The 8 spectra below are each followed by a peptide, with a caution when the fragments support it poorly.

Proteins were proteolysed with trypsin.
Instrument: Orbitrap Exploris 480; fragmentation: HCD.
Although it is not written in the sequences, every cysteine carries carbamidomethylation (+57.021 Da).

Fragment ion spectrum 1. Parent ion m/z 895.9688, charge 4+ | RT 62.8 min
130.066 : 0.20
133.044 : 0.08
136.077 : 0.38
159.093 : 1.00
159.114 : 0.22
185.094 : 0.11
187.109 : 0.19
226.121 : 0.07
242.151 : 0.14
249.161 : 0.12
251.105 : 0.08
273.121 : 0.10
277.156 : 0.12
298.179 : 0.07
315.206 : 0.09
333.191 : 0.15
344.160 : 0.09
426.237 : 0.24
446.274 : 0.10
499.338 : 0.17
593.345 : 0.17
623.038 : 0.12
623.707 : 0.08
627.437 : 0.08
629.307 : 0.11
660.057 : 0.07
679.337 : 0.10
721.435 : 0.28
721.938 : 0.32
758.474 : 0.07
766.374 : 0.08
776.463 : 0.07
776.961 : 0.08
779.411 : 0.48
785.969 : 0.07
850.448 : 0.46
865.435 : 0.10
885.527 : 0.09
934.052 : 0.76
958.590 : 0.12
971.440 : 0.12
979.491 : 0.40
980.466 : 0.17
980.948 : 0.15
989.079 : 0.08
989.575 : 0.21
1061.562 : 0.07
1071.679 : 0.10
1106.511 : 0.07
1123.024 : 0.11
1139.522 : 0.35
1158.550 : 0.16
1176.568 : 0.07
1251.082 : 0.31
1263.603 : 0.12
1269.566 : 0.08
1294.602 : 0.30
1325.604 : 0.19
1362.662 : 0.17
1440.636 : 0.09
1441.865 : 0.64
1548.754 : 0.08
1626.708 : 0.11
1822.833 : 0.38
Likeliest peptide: IYMAN(+0.98)VENTSYWLQPSLQPSSVISIMKPVRK
Certainty: 0.40
Alternatives: IYMANVEN(+0.98)TSYWLQPSLQPSSVISIMKPVRK, probability 0.35; IYMANVENTSYWLQ(+0.98)PSLQPSSVISIMKPVRK, probability 0.05
Peaks accounted for, assuming the first:
m/z 136.08: imm. Y
m/z 159.09: imm. W
m/z 249.16: a2
m/z 277.16: b2
m/z 298.18: int(PSL)
m/z 426.24: int(LQPS)
m/z 499.34: y4
m/z 623.04: y17+++
m/z 627.44: y5
m/z 721.44: y13++
m/z 721.94: y13++ iso1
m/z 758.47: y6
m/z 776.46: y14-H2O++
m/z 776.96: y14-H2O++ iso1
m/z 885.53: y16++
m/z 934.05: y17++
m/z 958.59: y8
m/z 989.08: y18-H2O++
m/z 989.58: y18-NH3++
m/z 1071.68: y9
m/z 1441.87: y13

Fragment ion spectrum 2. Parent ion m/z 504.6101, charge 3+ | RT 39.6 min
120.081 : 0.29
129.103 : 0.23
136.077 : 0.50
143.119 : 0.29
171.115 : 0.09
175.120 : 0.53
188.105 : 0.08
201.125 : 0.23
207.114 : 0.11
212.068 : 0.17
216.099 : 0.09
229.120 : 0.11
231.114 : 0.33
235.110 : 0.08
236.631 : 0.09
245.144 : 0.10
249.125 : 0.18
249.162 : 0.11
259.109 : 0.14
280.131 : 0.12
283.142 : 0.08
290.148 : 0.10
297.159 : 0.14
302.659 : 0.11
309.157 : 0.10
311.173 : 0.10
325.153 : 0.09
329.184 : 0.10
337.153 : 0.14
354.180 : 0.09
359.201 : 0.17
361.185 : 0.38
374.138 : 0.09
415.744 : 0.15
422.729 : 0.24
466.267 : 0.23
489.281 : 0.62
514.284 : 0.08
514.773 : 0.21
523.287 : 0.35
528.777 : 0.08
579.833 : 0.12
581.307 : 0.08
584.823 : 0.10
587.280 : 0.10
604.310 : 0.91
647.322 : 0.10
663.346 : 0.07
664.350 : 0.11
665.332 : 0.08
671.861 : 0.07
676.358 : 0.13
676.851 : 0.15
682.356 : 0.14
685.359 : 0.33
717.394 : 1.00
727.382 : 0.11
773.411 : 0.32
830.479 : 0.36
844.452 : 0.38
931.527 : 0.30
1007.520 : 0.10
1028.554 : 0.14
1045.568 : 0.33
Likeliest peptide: AVS(-18.01)NINTLLDKADR
Certainty: 0.85
Matched intensity: 64%
Peaks accounted for:
m/z 143.12: a2
m/z 171.12: b2
m/z 175.12: y1
m/z 188.11: int(NT-CO)
m/z 201.13: int(LD-CO)
m/z 216.10: int(NT)
m/z 229.12: int(LD)
m/z 236.63: y4-NH3++
m/z 245.14: y4++
m/z 283.14: int(VS(-18.01)N)
m/z 290.15: y2
m/z 297.16: int(S(-18.01)NI)
m/z 302.66: y5++
m/z 311.17: int(INT-H2O)
m/z 329.18: int(INT)
m/z 337.15: b4-NH3
m/z 354.18: b4
m/z 359.20: y6++
m/z 361.19: y3
m/z 415.74: y7++
m/z 466.27: y8++
m/z 489.28: y4
m/z 514.28: y9-H2O++
m/z 514.77: y9-NH3++
m/z 523.29: y9++
m/z 579.83: y10++
m/z 581.31: b6
m/z 587.28: y5-NH3
m/z 604.31: y5
m/z 664.35: b7-H2O
m/z 665.33: b7-NH3
m/z 682.36: b7
m/z 717.39: y6
m/z 830.48: y7
m/z 931.53: y8
m/z 1028.55: y9-NH3
m/z 1045.57: y9

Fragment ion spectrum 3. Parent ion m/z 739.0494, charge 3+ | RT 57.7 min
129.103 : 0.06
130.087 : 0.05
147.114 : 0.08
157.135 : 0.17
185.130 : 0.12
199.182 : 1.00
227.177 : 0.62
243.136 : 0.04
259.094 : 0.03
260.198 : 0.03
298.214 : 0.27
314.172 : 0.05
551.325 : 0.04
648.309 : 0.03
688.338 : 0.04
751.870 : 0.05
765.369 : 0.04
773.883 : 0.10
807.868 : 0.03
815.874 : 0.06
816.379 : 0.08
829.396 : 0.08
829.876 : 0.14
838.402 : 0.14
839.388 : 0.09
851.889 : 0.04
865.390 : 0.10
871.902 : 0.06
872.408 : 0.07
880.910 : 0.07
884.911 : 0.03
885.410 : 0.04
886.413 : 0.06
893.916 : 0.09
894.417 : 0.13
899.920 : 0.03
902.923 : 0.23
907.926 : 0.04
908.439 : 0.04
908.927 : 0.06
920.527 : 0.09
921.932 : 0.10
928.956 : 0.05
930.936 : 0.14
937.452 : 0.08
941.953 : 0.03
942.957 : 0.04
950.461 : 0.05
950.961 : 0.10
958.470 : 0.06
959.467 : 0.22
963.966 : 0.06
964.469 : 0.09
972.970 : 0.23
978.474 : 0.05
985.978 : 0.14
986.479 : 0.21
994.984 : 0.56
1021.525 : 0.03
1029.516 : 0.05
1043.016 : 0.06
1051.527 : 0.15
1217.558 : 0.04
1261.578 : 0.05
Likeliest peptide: LLALEEATLSTDLQQGYALK + a potassium ion in place of a proton (+37.956 Da) (site open)
Certainty: 0.90
Peaks accounted for:
m/z 129.10: y1-H2O
m/z 130.09: y1-NH3
m/z 147.11: y1
m/z 157.14: int(LA-CO)
m/z 185.13: int(LA)
m/z 199.18: a2
m/z 227.18: b2
m/z 243.14: int(LE)
m/z 259.09: int(EE)
m/z 260.20: y2
m/z 298.21: b3
m/z 314.17: int(ALE)
m/z 551.33: y5
m/z 765.37: y14-NH3++
m/z 773.88: y14++
m/z 829.40: y15-H2O++
m/z 838.40: y15++
m/z 893.92: y16-H2O++
m/z 894.42: y16-NH3++
m/z 902.92: y16++
m/z 920.53: y8
m/z 950.46: y17-H2O++
m/z 950.96: y17-NH3++
m/z 959.47: y17++
m/z 985.98: y18-H2O++
m/z 986.48: y18-NH3++
m/z 994.98: y18++
m/z 1043.02: y19-NH3++
m/z 1051.53: y19++
m/z 1261.58: y11

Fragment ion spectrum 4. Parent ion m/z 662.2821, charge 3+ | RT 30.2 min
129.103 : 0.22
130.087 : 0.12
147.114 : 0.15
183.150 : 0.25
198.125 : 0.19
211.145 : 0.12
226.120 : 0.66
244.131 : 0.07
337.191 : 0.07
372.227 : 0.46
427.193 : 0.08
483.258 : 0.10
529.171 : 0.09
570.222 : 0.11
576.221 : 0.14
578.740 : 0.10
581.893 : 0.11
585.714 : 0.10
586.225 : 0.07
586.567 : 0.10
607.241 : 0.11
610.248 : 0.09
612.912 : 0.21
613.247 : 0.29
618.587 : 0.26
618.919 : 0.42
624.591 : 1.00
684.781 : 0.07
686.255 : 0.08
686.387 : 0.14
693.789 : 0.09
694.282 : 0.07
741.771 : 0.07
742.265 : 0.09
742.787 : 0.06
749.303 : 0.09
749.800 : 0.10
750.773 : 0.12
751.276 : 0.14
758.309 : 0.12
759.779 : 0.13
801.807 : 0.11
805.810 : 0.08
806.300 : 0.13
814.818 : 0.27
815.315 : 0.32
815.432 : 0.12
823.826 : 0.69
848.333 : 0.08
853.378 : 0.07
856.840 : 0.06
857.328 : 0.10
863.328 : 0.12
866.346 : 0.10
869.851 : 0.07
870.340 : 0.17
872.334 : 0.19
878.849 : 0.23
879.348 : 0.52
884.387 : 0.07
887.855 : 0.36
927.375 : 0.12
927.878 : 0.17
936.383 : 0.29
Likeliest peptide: LPQMETEGMDEGKEPQK and a calcium ion in place of two protons (+37.947 Da), position not fixed by the fragments
Certainty: 0.90
Peaks accounted for:
m/z 129.10: y1-H2O
m/z 130.09: y1-NH3
m/z 147.11: y1
m/z 183.15: a2
m/z 198.13: int(PQ-CO)
m/z 211.15: b2
m/z 226.12: int(PQ)
m/z 372.23: y3
m/z 427.19: y7++
m/z 483.26: y4-H2O
m/z 570.22: y10-NH3++
m/z 578.74: y10++
m/z 624.59: y16+++
m/z 684.78: y12-H2O++
m/z 686.39: y6
m/z 693.79: y12++
m/z 742.79: b13++
m/z 749.30: y13-H2O++
m/z 749.80: y13-H2O++ iso1
m/z 758.31: y13++
m/z 814.82: y14-H2O++
m/z 815.32: y14-NH3++
m/z 823.83: y14++
m/z 853.38: y7
m/z 878.85: y15-H2O++
m/z 879.35: y15-NH3++
m/z 887.86: y15++
m/z 927.38: y16-H2O++
m/z 927.88: y16-NH3++
m/z 936.38: y16++

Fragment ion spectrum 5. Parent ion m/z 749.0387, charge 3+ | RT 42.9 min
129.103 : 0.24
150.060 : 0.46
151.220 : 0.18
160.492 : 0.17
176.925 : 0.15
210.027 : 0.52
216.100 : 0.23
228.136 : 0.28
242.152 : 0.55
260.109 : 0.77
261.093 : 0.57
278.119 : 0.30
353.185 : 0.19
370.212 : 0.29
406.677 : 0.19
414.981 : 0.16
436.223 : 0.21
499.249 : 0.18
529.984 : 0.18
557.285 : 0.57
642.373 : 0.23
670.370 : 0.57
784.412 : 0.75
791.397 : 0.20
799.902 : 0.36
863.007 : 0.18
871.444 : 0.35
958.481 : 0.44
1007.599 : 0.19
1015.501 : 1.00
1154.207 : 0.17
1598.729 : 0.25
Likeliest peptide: RSAGGQLNSSGPSASQLQQLQM
Certainty: 0.90
Matched intensity: 75%
Peaks accounted for:
m/z 150.06: y1
m/z 216.10: int(SQ)
m/z 228.14: int(LN)
m/z 242.15: int(QL)
m/z 260.11: y2-H2O
m/z 261.09: y2-NH3
m/z 278.12: y2
m/z 370.21: int(QLQ)
m/z 436.22: b9++
m/z 499.25: b11-H2O++
m/z 557.29: b6
m/z 642.37: a7
m/z 670.37: b7
m/z 784.41: b8
m/z 791.40: b17-NH3++
m/z 799.90: b17++
m/z 871.44: b9
m/z 958.48: b10
m/z 1015.50: b11

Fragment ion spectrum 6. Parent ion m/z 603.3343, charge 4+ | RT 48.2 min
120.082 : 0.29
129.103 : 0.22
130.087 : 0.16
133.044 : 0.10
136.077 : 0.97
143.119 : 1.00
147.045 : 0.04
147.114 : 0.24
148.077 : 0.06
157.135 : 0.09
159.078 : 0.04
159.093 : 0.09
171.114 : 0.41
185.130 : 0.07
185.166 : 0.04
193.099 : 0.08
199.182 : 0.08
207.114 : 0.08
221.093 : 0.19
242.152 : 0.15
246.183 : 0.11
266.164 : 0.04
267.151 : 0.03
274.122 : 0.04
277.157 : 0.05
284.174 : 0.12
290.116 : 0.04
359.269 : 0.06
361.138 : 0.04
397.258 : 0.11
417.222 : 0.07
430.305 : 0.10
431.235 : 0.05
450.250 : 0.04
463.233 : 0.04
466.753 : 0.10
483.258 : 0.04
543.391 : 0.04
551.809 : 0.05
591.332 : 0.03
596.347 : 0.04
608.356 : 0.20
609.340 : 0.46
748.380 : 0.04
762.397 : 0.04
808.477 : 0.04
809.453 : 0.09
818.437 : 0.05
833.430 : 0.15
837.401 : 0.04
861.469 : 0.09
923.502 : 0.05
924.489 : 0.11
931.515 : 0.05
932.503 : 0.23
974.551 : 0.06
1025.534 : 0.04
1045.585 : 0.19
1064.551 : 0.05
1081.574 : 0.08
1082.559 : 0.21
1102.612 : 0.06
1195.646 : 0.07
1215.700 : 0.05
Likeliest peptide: GLAIQHPGTQVLIGTDSIPN(+0.98)LHK
Certainty: 0.95
Matched intensity: 53%
Peaks accounted for:
m/z 129.10: y1-H2O
m/z 130.09: y1-NH3
m/z 143.12: a2
m/z 147.11: y1
m/z 157.14: int(LA-CO)
m/z 159.08: int(GT)
m/z 171.11: b2
m/z 185.13: int(LA)
m/z 242.15: b3
m/z 266.16: y2-H2O
m/z 267.15: y2-NH3
m/z 284.17: y2
m/z 361.14: int(GTDS)
m/z 397.26: y3
m/z 450.25: int(AIQH)
m/z 463.23: int(PN(+0.98)LH)
m/z 483.26: int(PGTQV)
m/z 551.81: b11++
m/z 596.35: int(PGTQVL)
m/z 608.36: b12++
m/z 609.34: y5
m/z 809.45: y7
m/z 924.49: y8
m/z 1025.53: y9
m/z 1064.55: y10-H2O
m/z 1082.56: y10
m/z 1102.61: b11
m/z 1195.65: y11
m/z 1215.70: b12

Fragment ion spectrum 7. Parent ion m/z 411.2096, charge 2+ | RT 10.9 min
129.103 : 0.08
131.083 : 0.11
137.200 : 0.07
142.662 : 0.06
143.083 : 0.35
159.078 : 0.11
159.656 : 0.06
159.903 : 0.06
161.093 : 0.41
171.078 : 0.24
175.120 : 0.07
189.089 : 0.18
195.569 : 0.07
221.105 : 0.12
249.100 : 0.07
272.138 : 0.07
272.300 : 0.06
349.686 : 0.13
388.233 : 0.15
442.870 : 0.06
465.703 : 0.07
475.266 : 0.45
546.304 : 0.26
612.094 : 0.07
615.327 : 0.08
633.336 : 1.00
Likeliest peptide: STSASVNR
Certainty: 0.99
Matched intensity: 70%
Peaks accounted for:
m/z 131.08: int(SA-CO)
m/z 159.08: int(SA)
m/z 161.09: a2
m/z 171.08: b2-H2O
m/z 175.12: y1
m/z 189.09: b2
m/z 272.14: y2-NH3
m/z 388.23: y3
m/z 475.27: y4
m/z 546.30: y5
m/z 615.33: y6-H2O
m/z 633.34: y6

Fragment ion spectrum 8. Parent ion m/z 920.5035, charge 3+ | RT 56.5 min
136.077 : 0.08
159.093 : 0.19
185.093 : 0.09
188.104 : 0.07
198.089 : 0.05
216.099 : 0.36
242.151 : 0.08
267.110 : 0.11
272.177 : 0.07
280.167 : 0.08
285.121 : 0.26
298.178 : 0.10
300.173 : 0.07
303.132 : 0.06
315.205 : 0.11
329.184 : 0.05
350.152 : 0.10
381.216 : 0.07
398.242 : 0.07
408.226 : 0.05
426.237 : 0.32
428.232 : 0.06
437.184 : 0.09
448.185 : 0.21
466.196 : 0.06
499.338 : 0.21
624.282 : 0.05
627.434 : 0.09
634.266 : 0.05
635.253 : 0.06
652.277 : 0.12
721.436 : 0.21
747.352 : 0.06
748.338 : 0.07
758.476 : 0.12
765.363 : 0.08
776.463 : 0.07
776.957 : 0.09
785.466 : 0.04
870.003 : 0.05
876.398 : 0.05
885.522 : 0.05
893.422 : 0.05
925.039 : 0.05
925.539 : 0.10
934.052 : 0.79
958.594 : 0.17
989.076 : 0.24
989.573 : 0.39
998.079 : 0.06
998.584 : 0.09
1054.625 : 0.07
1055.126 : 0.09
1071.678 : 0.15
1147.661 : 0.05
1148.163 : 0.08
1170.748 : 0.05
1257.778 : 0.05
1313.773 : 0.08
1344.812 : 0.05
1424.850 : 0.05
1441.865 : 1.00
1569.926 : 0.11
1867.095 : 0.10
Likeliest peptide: NTSYWLQPSLQPSSVISIMKPVRK
Certainty: 0.99
Matched intensity: 93%
Peaks accounted for:
m/z 136.08: imm. Y
m/z 159.09: imm. W
m/z 185.09: int(PS)
m/z 188.10: a2
m/z 198.09: b2-H2O
m/z 216.10: b2
m/z 242.15: int(LQ)
m/z 272.18: int(WL-CO)
m/z 280.17: int(PSL-H2O)
m/z 285.12: b3-H2O
m/z 298.18: int(PSL)
m/z 300.17: int(WL)
m/z 303.13: b3
m/z 329.18: int(SLQ)
m/z 350.15: int(YW)
m/z 426.24: int(LQPS)
m/z 428.23: int(WLQ)
m/z 437.18: int(SYW)
m/z 448.19: b4-H2O
m/z 466.20: b4
m/z 499.34: y4
m/z 624.28: a5
m/z 627.43: y5
m/z 634.27: b5-H2O
m/z 635.25: b5-NH3
m/z 652.28: b5
m/z 721.44: y13++
m/z 747.35: b6-H2O
m/z 748.34: b6-NH3
m/z 758.48: y6
m/z 765.36: b6
m/z 776.46: y14-H2O++
m/z 776.96: y14-NH3++
m/z 785.47: y14++
m/z 876.40: b7-NH3
m/z 885.52: y16++
m/z 893.42: b7
m/z 925.04: y17-H2O++
m/z 925.54: y17-NH3++
m/z 934.05: y17++
m/z 958.59: y8
m/z 989.08: y18-H2O++
m/z 989.57: y18-NH3++
m/z 998.08: y18++
m/z 998.58: y18++ iso1
m/z 1054.63: y19++
m/z 1055.13: y19++ iso1
m/z 1071.68: y9
m/z 1147.66: y20++
m/z 1148.16: y20++ iso1
m/z 1170.75: y10
m/z 1257.78: y11
m/z 1344.81: y12
m/z 1424.85: y13-NH3
m/z 1441.87: y13
m/z 1569.93: y14
m/z 1867.10: y17